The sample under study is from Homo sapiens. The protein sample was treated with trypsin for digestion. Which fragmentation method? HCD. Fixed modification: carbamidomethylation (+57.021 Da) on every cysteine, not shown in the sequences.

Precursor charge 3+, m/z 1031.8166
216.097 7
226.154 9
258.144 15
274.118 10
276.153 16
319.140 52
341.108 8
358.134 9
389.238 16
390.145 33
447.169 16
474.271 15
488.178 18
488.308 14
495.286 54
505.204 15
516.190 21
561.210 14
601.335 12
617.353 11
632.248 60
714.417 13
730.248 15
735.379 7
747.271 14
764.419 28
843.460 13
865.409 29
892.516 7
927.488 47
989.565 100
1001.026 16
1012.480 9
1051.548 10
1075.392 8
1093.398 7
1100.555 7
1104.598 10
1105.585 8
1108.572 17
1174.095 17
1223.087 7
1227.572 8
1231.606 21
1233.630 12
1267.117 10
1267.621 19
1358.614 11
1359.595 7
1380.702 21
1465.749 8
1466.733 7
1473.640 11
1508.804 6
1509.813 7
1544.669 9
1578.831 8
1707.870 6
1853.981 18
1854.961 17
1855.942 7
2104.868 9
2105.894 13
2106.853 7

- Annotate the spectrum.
  276.153 (y2); 389.238 (y3); 488.308 (y4); 617.353 (y5); 764.419 (y6); 892.516 (y7); 989.565 (y8); 495.286 (y8++); 1104.598 (y9); 1233.630 (y10); 1380.702 (y11); 1508.804 (y12); 1853.981 (y15); 927.488 (y15++); 1001.026 (y16++); 1051.548 (y17++); 1108.572 (y18++); 1174.095 (y19++); 1231.606 (y20++); 1267.117 (y21++); 390.145 (b3); 447.169 (b4); 561.210 (b5); 632.248 (b6); 747.271 (b7); 1093.398 (b10); 2104.868 (b18); 258.144 (y2-H2O); 1223.087 (y20-NH3++); 730.248 (b7-NH3); 1075.392 (b10-H2O); 216.097 (int. NT); 226.154 (int. PK); 319.140 (int. FGN); 358.134 (int. GNAD); 474.271 (int. PTFK); 601.335 (int. PKFEV); 714.417 (int. PKFEVI); 1267.621 (y21++ M+1); 1509.813 (y12 M+1)

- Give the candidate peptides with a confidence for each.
  (-17.03)-QMFGNADMNTFPTFKFEDPKFEVIEK
Match probability: 99%

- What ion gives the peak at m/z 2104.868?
  The ion b18 gives the peak at m/z 2104.868; it corresponds to the first 18 residues (QMFGNADMNTFPTFKFED), charge 1+.

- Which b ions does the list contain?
  b3, b4, b5, b6, b7, b10 and b18.